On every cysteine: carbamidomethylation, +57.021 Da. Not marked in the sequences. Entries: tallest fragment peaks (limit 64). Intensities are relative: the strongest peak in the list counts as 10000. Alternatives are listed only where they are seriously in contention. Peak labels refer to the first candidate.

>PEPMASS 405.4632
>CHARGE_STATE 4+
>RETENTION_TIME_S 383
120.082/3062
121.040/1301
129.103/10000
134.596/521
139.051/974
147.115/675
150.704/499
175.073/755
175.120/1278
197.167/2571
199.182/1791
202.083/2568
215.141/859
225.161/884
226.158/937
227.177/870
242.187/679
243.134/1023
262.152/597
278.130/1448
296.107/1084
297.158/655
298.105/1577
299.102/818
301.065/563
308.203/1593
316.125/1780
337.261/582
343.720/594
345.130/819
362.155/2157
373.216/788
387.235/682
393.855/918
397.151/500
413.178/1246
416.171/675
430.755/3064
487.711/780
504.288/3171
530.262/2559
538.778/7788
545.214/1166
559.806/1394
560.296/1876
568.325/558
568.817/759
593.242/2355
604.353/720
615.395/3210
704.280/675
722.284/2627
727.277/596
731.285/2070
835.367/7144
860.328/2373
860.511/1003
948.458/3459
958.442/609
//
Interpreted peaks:
ion	m/z
y(1) +R	175.12
y(2) +S	262.15
y(5) +PKK	615.40
y(5)²⁺	308.20
y(6)²⁺ +A	343.72
y(7)²⁺ +S	387.24
y(8) +S	860.51
y(8)²⁺	430.76
y(9)²⁺ +F	504.29
y(10)²⁺ +Q	568.33
b(2) +NS	202.08
b(3) +N	316.13
b(4) +P	413.18
y(3)-NH3	373.22
y(10)-NH3²⁺	559.81
b(3)-NH3	299.10
int(PAQ)	297.16
immonium F	120.08
Proposed peptides: {"NSNPAQFSSAPKKSR": "99%"}
Chemical formula: C68H111N23O23
Theoretical neutral mass: 1617.8223 Da
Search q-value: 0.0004

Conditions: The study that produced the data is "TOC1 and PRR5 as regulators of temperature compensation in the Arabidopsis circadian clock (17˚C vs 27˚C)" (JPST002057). The sample was taken from Arabidopsis thaliana. Enzyme: trypsin. Recorded with HCD fragmentation (instrument: Orbitrap Exploris 480).